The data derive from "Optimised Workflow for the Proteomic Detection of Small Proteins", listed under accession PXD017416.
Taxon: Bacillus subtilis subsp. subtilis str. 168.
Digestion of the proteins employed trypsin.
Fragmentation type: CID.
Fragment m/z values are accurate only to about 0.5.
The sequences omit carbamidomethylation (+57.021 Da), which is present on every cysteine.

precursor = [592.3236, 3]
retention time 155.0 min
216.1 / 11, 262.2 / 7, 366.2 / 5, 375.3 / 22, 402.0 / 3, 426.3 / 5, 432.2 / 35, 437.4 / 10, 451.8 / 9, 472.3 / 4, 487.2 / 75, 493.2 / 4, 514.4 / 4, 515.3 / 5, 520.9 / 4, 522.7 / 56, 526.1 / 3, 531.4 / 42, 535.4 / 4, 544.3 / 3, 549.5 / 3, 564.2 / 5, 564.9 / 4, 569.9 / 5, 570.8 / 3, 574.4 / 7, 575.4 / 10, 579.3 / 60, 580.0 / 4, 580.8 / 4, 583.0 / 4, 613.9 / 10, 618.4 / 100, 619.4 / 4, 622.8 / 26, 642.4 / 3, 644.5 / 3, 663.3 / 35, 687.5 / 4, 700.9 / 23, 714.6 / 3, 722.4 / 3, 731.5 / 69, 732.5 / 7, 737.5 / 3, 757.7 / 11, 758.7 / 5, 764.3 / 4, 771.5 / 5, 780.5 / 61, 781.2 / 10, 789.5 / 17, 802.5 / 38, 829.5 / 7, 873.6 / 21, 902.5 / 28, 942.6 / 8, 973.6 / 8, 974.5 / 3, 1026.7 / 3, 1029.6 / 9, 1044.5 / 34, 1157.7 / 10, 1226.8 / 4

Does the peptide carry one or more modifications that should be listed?
No, nothing to report.

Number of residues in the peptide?
17 residues in total.

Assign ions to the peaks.
y2 262.2
y3 375.3
y4 432.2
y5 531.4
y6 618.4
y7 731.5
y7²⁺ 366.2
y8 802.5
y8²⁺ 402.0
y9 873.6
y9²⁺ 437.4
y15²⁺ 780.5
b2 216.1
b4 426.3
b6 642.4
b7 789.5
b8 902.5
b8²⁺ 451.8
b9 973.6
b9²⁺ 487.2
b10 1044.5
b10²⁺ 522.7
b11 1157.7
b11²⁺ 579.3
b12²⁺ 622.8
b14²⁺ 700.9
b15²⁺ 757.7
b12-H2O²⁺ 613.9
b13-H2O²⁺ 663.3
y6 M+1 619.4
y7 M+1 732.5
b9 M+1 974.5

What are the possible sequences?
#1 TNPITDFLAAISVGIDK - 99%

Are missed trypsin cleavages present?
The peptide contains none.

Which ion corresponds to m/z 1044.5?
The peak at m/z 1044.5 is the ion b10, which here means the first 10 residues (TNPITDFLAA), charge 1+.

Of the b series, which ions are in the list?
b2, b4, b6, b7, b8, b9, b10, b11, b12, b14 and b15.

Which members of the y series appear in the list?
y2, y3, y4, y5, y6, y7, y8, y9 and y15.